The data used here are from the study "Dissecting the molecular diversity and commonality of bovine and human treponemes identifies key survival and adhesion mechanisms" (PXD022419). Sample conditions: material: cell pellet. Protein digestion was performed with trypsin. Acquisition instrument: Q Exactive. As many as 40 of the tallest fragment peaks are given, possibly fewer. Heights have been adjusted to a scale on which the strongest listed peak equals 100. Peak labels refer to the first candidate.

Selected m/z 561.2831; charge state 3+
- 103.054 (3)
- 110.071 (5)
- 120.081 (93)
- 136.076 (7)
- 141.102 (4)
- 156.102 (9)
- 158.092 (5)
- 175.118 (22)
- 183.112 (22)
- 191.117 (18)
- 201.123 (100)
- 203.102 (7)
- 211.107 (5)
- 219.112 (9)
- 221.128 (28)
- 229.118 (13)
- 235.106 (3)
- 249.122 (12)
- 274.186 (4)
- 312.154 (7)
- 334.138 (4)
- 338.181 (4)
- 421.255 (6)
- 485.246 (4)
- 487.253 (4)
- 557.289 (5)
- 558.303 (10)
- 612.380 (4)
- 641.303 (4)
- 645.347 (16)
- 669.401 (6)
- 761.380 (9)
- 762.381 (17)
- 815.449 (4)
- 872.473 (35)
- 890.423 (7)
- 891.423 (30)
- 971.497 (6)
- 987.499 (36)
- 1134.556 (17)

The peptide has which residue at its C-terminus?
R, arginine.

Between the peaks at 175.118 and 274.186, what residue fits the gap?
The step is 99.068; valine (V) has residue mass 99.068 and matches it.

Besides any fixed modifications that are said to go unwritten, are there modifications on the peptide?
Nope.

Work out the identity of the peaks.
* 175.12 = y1
* 274.19 = y2
* 421.26 = y3
* 645.35 = y5
* 815.45 = y7
* 872.47 = y8
* 987.50 = y9
* 1134.56 = y10
* 229.12 = b2
* 158.09 = y1-NH3
* 485.25 = y9-H2O++
* 211.11 = b2-H2O
* 312.15 = b3-H2O
* 201.12 = a2
* 191.12 = int(FA-CO)
* 219.11 = int(FA)
* 221.13 = int(TF-CO)
* 249.12 = int(TF)
* 334.14 = int(AFD)
* 338.18 = int(LSH)
* 110.07 = H immonium
* 120.08 = F immonium

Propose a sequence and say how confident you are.
EVTFAFDGGLSHFVR
Estimated confidence: 0.99

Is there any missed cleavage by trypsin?
Count: 0.

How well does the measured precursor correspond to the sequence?
Error +0.9 ppm vs. calculated m/z 561.2826.